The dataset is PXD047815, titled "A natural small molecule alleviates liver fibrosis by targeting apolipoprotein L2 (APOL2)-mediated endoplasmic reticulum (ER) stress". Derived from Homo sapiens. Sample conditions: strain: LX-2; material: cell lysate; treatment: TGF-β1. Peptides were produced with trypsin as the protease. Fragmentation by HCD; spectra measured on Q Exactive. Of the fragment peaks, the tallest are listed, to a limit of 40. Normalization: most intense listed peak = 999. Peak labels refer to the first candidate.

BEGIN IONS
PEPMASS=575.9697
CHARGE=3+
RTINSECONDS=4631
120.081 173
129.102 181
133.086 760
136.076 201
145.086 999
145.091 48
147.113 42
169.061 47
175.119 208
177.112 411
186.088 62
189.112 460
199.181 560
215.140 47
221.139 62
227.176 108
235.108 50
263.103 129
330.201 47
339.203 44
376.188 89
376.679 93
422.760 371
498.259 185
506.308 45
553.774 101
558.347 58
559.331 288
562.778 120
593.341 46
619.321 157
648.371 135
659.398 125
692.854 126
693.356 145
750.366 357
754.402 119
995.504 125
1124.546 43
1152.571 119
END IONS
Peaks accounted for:
ion	m/z
y1+ +R	175.12
y4+ +NLR	558.35
y5+ +T	659.40
y5++	330.20
y7++ +GK	422.76
y8+ +C[Trioxidation]	995.50
y8++	498.26
y9+ +E	1124.55
y9++	562.78
y10++ +L	619.32
y11++ +F	692.85
y12++ +D	750.37
b2+ +LI	227.18
y9-H2O++	553.77
a2+	199.18
int. IDF	376.19
Imm-F	120.08
y11++ isotope	693.36
Plausible peptides:
- LIDFLEC[Trioxidation]GKTNLRR: strong, 90%
Modified residues: trioxidation on C7
Precursor mass error: -0.4 ppm
Protein match: Probable ATP-dependent RNA helicase DDX5 (DDX5, P17844)
Organism: Homo sapiens
Neutral mass: 1724.887 Da
Residues the ladder does not order: G8-K9, N11-R13